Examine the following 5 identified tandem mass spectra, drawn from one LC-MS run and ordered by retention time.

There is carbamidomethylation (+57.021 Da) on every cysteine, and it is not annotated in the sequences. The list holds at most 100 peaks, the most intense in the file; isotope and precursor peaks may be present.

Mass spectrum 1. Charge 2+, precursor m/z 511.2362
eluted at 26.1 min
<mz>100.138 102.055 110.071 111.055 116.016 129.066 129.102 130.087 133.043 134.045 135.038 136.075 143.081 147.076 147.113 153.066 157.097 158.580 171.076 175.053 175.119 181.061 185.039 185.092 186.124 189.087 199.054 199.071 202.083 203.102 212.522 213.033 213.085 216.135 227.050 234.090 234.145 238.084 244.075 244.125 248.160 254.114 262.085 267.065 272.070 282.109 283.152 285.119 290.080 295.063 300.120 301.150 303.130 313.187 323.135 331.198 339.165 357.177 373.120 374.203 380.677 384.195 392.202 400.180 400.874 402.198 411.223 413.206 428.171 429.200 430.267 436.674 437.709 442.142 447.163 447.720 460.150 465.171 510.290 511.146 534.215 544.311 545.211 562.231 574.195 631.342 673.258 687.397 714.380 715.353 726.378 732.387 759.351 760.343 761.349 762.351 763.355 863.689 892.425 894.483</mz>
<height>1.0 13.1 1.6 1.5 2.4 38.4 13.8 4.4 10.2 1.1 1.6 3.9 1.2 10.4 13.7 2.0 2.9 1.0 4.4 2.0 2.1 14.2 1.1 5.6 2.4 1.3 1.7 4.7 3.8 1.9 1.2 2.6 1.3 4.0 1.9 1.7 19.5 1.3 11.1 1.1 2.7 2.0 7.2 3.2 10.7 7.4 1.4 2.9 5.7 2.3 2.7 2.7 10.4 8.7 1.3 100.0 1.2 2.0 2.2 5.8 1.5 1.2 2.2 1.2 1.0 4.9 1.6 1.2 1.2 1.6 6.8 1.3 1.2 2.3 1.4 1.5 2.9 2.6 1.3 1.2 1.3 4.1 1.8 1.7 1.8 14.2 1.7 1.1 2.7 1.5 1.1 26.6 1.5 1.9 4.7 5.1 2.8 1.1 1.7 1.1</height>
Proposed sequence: [+42.0106]-SCTSNVPSK (99%)
Elemental formula: C40H68N12O17S; Share of listed intensity explained: 61%; Source protein: S-acyl fatty acid synthase thioesterase, medium chain (OLAH, Q9NV23); Protein positions: 189-197; Species: Homo sapiens
Annotated peaks: 102.055 [a(1)] | 129.102 [y(1)-H2O] | 130.087 [y(1)-NH3] | 133.043 [imm. C(cam)] | 134.045 [imm. C(cam) isotope] | 147.113 [y(1)] | 157.097 [int PS-CO] | 171.076 [int TS-H2O] | 185.092 [int PS] | 189.087 [int TS] | 202.083 [int SN] | 216.135 [y(2)-H2O] | 234.145 [y(2)] | 262.085 [a(2)] | 272.070 [b(2)-H2O] | 285.119 [int TSN-H2O] | 290.080 [b(2)] | 301.150 [int SNV] | 303.130 [int TSN] | 313.187 [y(3)-H2O] | 331.198 [y(3)] | 373.120 [b(3)-H2O] | 402.198 [int TSNV] | 430.267 [y(4)] | 437.709 [y(8)-H2O 2+] | 460.150 [b(4)-H2O] | 544.311 [y(5)] | 574.195 [b(5)-H2O] | 631.342 [y(6)] | 673.258 [b(6)-H2O] | 714.380 [y(7)-H2O] | 732.387 [y(7)] | 892.425 [y(8)]

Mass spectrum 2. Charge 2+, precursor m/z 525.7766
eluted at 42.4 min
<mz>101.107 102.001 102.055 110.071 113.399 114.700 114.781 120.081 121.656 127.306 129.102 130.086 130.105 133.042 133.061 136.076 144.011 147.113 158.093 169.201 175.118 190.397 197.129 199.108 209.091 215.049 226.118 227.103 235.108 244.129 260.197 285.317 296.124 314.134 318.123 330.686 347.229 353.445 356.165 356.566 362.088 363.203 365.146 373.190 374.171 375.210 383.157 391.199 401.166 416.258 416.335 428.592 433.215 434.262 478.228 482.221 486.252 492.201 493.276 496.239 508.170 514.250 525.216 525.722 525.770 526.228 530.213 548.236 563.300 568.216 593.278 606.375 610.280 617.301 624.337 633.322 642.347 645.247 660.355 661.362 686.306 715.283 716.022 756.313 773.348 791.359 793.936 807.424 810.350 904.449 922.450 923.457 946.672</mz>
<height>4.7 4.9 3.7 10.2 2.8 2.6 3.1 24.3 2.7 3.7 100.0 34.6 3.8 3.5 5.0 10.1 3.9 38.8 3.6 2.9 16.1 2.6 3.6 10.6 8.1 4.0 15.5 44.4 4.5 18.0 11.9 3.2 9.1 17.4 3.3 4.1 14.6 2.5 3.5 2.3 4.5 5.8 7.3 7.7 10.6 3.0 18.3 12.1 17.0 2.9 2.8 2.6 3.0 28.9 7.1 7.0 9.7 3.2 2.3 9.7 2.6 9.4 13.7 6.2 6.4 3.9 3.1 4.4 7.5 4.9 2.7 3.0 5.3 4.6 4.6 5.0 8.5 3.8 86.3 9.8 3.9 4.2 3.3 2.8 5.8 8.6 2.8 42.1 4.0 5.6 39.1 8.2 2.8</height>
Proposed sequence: KDFPESSLK (99%)
Elemental formula: C47H75N11O16; Share of listed intensity explained: 69%; Source protein: Fibroblast growth factor-binding protein 1 (FGFBP1, Q14512); Protein positions: 141-149; Species: Homo sapiens
Annotated peaks: 101.107 [a(1)] | 102.055 [imm. E] | 120.081 [imm. F] | 129.102 [y(1)-H2O] | 130.086 [y(1)-NH3] | 130.105 [y(1)-H2O isotope] | 147.113 [y(1)] | 226.118 [b(2)-H2O] | 227.103 [b(2)-NH3] | 244.129 [b(2)] | 260.197 [y(2)] | 296.124 [int PES-H2O] | 314.134 [int PES] | 330.686 [y(6) 2+] | 347.229 [y(3)] | 363.203 [a(3)] | 373.190 [b(3)-H2O] | 374.171 [b(3)-NH3] | 391.199 [b(3)] | 401.166 [int PESS] | 434.262 [y(4)] | 514.250 [int PESSL] | 563.300 [y(5)] | 617.301 [b(5)] | 642.347 [y(6)-H2O] | 660.355 [y(6)] | 661.362 [y(6) isotope] | 686.306 [b(6)-H2O] | 773.348 [b(7)-H2O] | 791.359 [b(7)] | 807.424 [y(7)] | 904.449 [b(8)] | 922.450 [y(8)] | 923.457 [y(8) isotope]

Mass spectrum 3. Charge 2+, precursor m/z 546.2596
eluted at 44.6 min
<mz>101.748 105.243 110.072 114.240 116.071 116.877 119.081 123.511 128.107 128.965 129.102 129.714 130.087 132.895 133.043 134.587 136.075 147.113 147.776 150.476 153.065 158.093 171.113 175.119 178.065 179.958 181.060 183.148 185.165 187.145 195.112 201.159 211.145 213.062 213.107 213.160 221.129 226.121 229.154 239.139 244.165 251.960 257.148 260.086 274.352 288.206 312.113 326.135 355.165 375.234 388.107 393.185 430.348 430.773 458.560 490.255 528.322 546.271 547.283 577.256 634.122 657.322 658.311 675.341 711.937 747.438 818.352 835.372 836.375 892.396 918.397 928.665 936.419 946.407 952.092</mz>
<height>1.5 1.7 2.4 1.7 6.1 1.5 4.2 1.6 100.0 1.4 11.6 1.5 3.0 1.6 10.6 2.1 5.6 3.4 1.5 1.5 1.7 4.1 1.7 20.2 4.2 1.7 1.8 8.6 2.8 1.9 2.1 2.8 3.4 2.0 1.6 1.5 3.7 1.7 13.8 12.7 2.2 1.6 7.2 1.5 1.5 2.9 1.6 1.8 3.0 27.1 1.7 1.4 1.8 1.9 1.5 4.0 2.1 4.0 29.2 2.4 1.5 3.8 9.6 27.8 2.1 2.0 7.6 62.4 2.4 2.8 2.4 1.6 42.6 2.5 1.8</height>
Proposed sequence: [+42.0106]-ITCQGDSLR (99%)
Elemental formula: C43H74N14O17S; Share of listed intensity explained: 66%; Source protein: Immunoglobulin lambda variable 3-19 (IGLV3-19, P01714); Protein positions: 39-47; Species: Homo sapiens
Annotated peaks: 128.107 [a(1)] | 133.043 [imm. C(cam)] | 158.093 [y(1)-NH3] | 175.119 [y(1)] | 229.154 [a(2)] | 239.139 [b(2)-H2O] | 257.148 [b(2)] | 260.086 [int GDS] | 288.206 [y(2)] | 375.234 [y(3)] | 658.311 [y(6)-NH3] | 675.341 [y(6)] | 818.352 [y(7)-NH3] | 835.372 [y(7)] | 836.375 [y(7) isotope] | 936.419 [y(8)]

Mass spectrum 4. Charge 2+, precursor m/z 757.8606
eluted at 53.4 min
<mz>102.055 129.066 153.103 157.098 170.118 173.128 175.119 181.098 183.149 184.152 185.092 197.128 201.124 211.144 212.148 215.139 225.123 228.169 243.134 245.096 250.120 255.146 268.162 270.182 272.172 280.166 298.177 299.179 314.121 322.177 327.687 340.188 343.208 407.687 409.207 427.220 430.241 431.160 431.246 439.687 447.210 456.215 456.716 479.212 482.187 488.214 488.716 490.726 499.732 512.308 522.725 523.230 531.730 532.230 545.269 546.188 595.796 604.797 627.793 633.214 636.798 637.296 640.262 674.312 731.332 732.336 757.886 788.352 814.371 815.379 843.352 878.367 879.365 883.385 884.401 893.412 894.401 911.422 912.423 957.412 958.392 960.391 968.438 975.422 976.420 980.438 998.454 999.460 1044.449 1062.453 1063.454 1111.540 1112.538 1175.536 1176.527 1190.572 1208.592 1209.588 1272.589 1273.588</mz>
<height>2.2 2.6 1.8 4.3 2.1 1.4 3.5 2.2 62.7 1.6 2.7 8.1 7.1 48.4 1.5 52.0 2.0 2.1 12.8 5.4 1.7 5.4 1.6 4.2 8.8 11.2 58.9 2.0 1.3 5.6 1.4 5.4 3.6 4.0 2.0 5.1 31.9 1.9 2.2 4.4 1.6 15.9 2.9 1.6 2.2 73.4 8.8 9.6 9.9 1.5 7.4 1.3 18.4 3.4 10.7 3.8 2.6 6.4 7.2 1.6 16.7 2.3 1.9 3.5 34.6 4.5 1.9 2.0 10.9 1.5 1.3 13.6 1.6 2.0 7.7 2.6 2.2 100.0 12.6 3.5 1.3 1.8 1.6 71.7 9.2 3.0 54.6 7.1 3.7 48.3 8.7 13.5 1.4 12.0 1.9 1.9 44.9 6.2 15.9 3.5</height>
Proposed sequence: EIPLSPM[+15.9949]GEDSAPR (99%)
Elemental formula: C63H103N17O24S; Share of listed intensity explained: 92%; Source protein: Butyrophilin subfamily 1 member A1 (BTN1A1, Q13410); Protein positions: 494-507; Species: Homo sapiens
Annotated peaks: 102.055 [a(1)] | 157.098 [int SP-CO] | 173.128 [int LS-CO] | 175.119 [y(1)] | 183.149 [int IP-CO] | 184.152 [int IP-CO isotope] | 185.092 [int SP] | 201.124 [int LS] | 211.144 [int IP] | 212.148 [int IP isotope] | 215.139 [a(2)] | 225.123 [b(2)-H2O] | 243.134 [b(2)] | 245.096 [int PM[+15.9949]] | 255.146 [y(2)-NH3] | 272.172 [y(2)] | 280.166 [int PLS-H2O] | 298.177 [int PLS] | 299.179 [int PLS isotope] | 322.177 [b(3)-H2O] | 340.188 [b(3)] | 343.208 [y(3)] | 407.687 [y(8)-CH4SO 2+] | 430.241 [y(4)] | 431.160 [int PM[+15.9949]GE] | 431.246 [y(4) isotope] | 439.687 [y(8) 2+] | 456.215 [y(9)-CH4SO 2+] | 456.716 [y(9)-CH4SO 2+ isotope] | 479.212 [y(9)-H2O 2+] | 488.214 [y(9) 2+] | 488.716 [y(9) 2+ isotope] | 499.732 [y(10)-CH4SO 2+] | 522.725 [y(10)-H2O 2+] | 523.230 [y(10)-H2O 2+ isotope] | 531.730 [y(10) 2+] | 532.230 [y(10) 2+ isotope] | 545.269 [y(5)] | 546.188 [int PM[+15.9949]GED] | 604.797 [y(12)-CH4SO 2+] | 627.793 [y(12)-H2O 2+] | 636.798 [y(12) 2+] | 637.296 [y(12) 2+ isotope] | 674.312 [y(6)] | 731.332 [y(7)] | 732.336 [y(7) isotope] | 814.371 [y(8)-CH4SO] | 815.379 [y(8)-CH4SO isotope] | 878.367 [y(8)] | 879.365 [y(8) isotope] | 911.422 [y(9)-CH4SO] | 912.423 [y(9)-CH4SO isotope] | 957.412 [y(9)-H2O] | 958.392 [y(9)-NH3] | 975.422 [y(9)] | 976.420 [y(9) isotope] | 998.454 [y(10)-CH4SO] | 999.460 [y(10)-CH4SO isotope] | 1044.449 [y(10)-H2O] | 1062.453 [y(10)] | 1063.454 [y(10) isotope] | 1111.540 [y(11)-CH4SO] | 1112.538 [y(11)-CH4SO isotope] | 1175.536 [y(11)] | 1208.592 [y(12)-CH4SO] | 1209.588 [y(12)-CH4SO isotope] | 1272.589 [y(12)] | 1273.588 [y(12) isotope]

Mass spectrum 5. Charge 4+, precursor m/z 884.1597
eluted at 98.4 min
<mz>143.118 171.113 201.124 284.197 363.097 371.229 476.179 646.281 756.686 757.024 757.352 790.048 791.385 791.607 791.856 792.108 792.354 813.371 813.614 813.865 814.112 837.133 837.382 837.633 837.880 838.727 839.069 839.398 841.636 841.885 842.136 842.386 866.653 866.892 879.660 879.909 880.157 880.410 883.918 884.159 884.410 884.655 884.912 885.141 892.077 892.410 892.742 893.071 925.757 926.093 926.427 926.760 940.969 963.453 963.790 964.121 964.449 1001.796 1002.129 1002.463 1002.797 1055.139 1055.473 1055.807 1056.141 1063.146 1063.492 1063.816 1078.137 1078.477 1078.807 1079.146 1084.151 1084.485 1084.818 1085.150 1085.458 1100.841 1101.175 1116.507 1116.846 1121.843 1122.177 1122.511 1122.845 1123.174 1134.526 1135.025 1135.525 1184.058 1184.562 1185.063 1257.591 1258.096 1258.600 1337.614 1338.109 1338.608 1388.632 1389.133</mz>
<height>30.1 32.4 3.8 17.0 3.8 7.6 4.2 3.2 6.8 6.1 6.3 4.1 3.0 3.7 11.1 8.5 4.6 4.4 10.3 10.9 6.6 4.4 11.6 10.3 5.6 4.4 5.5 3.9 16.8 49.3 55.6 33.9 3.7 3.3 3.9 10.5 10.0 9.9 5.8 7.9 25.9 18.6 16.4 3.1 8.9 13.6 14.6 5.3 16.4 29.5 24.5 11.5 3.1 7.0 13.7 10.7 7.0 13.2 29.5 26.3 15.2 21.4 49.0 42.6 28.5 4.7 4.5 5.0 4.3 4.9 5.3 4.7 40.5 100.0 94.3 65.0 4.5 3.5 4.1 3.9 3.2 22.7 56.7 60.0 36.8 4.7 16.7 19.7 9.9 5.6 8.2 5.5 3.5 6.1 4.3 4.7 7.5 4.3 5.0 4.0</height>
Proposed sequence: AVLSCDLTCFVGSEDIAKDM[+15.9949]EAWKDVTSGNAK (99%)
Elemental formula: C149H237N39O54S3; Share of listed intensity explained: 88%; Source protein: S-acyl fatty acid synthase thioesterase, medium chain (OLAH, Q9NV23); Protein positions: 198-229; Species: Homo sapiens
Annotated peaks: 143.118 [a(2)] | 171.113 [b(2)] | 201.124 [y(2)-NH3] | 284.197 [b(3)] | 363.097 [int SCD] | 371.229 [b(4)] | 476.179 [int LSCD] | 646.281 [b(6)] | 756.686 [y(21) 3+] | 757.024 [y(21) 3+ isotope] | 757.352 [y(21) 3+ 2nd isotope] | 791.385 [y(8)] | 838.727 [y(23) 3+] | 839.069 [y(23) 3+ isotope] | 839.398 [y(23) 3+ 2nd isotope] | 841.636 [y(30) 4+] | 841.885 [y(30) 4+ isotope] | 842.136 [y(30) 4+ 2nd isotope] | 842.386 [y(30) 4+ 3rd isotope] | 879.660 [parent-H2O 4+] | 879.909 [parent-NH3 4+] | 880.157 [parent-NH3 4+ isotope] | 880.410 [parent-NH3 4+ 2nd isotope] | 884.159 [parent 4+] | 884.410 [parent 4+ isotope] | 884.655 [parent 4+ 2nd isotope] | 884.912 [parent 4+ 3rd isotope] | 892.077 [y(24) 3+] | 892.410 [y(24) 3+ isotope] | 892.742 [y(24) 3+ 2nd isotope] | 893.071 [y(24) 3+ 3rd isotope] | 925.757 [y(25) 3+] | 926.093 [y(25) 3+ isotope] | 926.427 [y(25) 3+ 2nd isotope] | 926.760 [y(25) 3+ 3rd isotope] | 963.453 [y(26) 3+] | 963.790 [y(26) 3+ isotope] | 964.121 [y(26) 3+ 2nd isotope] | 964.449 [y(26) 3+ 3rd isotope] | 1001.796 [y(27) 3+] | 1002.129 [y(27) 3+ isotope] | 1002.463 [y(27) 3+ 2nd isotope] | 1002.797 [y(27) 3+ 3rd isotope] | 1055.139 [y(28) 3+] | 1055.473 [y(28) 3+ isotope] | 1055.807 [y(28) 3+ 2nd isotope] | 1056.141 [y(28) 3+ 3rd isotope] | 1084.151 [y(29) 3+] | 1084.485 [y(29) 3+ isotope] | 1084.818 [y(29) 3+ 2nd isotope] | 1085.150 [y(29) 3+ 3rd isotope] | 1121.843 [y(30) 3+] | 1122.177 [y(30) 3+ isotope] | 1122.511 [y(30) 3+ 2nd isotope] | 1122.845 [y(30) 3+ 3rd isotope] | 1134.526 [y(21) 2+] | 1135.025 [y(21) 2+ isotope] | 1135.525 [y(21) 2+ 2nd isotope] | 1184.058 [y(22) 2+] | 1184.562 [y(22) 2+ isotope] | 1185.063 [y(22) 2+ 2nd isotope] | 1257.591 [y(23) 2+] | 1258.096 [y(23) 2+ isotope] | 1258.600 [y(23) 2+ 2nd isotope] | 1337.614 [y(24) 2+] | 1338.109 [y(24) 2+ isotope] | 1338.608 [y(24) 2+ 2nd isotope]

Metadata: The sample material stems from Homo sapiens. Proteins were digested with trypsin. The experiment used HCD for fragmentation.